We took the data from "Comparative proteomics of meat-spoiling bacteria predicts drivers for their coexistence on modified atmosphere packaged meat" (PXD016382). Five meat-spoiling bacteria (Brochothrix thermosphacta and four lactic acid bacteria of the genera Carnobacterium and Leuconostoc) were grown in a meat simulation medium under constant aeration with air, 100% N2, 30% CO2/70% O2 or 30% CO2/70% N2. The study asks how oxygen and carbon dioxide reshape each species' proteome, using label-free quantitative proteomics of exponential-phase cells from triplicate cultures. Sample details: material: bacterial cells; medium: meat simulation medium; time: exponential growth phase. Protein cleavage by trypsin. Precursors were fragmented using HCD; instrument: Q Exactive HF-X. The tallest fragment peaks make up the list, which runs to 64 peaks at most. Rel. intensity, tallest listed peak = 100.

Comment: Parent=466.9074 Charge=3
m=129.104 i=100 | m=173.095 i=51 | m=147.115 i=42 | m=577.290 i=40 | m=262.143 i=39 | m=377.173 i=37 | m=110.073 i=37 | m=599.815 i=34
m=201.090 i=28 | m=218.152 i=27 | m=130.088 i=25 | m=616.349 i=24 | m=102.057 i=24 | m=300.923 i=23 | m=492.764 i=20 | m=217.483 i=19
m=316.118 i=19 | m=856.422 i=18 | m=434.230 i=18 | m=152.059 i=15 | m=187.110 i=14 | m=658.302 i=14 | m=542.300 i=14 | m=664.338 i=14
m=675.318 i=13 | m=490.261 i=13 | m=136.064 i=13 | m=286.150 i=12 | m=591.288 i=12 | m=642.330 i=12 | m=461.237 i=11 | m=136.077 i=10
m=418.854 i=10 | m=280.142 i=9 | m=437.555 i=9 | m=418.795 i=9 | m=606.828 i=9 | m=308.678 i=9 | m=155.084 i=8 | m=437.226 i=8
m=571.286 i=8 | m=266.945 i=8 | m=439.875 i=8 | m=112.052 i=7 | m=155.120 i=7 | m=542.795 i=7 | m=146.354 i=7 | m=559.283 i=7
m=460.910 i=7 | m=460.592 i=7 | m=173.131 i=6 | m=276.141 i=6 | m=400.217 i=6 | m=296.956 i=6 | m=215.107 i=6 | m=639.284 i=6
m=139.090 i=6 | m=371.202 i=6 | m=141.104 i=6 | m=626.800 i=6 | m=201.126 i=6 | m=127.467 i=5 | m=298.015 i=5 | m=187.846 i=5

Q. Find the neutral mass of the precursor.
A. 1397.700 Da. Working: subtract the proton mass 1.00728 from the m/z, then multiply by 3.

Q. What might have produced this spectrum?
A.
* AEDVKDVAHSEAK, 99%

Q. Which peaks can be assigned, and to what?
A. y1-18 = 129.104; a2 = 173.095; y1 = 147.115; immonium H = 110.073; y11(2+) = 599.815; b2 = 201.090; y2 = 218.152; y1-17 = 130.088; immonium E = 102.057; y9(2+) = 492.764; b3 = 316.118; y8 = 856.422; y4 = 434.230; internal-DV-28 = 187.110; y10(2+) = 542.300; y12(2+) = 664.338; y5(2+) = 286.150; b11(2+) = 591.288; y6 = 642.330; y5 = 571.286; internal-DV = 215.107; y7(2+) = 371.202; b12(2+) = 626.800; y2-17 = 201.126